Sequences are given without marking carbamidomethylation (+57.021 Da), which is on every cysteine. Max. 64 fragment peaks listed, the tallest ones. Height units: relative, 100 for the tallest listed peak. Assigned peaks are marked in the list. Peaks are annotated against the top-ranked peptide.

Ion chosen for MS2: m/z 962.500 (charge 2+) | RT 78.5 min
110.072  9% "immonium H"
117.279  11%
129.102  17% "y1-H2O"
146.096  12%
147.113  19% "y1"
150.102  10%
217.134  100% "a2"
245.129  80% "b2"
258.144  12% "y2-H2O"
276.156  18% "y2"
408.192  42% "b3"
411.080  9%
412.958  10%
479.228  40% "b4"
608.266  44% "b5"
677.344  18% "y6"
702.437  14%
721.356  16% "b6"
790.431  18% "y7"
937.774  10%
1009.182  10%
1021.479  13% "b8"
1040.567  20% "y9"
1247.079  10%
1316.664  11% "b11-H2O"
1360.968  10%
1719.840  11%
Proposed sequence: (+26.02)-AFYAELYHIISSNLEK (probable)
From protein: Proteasome activator complex subunit 2 (PSME2, Q9UL46)

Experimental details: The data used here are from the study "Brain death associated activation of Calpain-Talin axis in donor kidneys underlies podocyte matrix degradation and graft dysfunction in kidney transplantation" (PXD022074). The specimen is from Homo sapiens. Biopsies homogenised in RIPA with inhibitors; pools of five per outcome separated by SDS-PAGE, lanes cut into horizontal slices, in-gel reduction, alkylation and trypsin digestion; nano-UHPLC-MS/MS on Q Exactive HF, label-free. Sample details: run type: fraction series; material: kidney cortex biopsy, pooled; fraction: gel slice 18. Proteins were digested with trypsin. The experiment used Q Exactive HF as its mass spectrometer.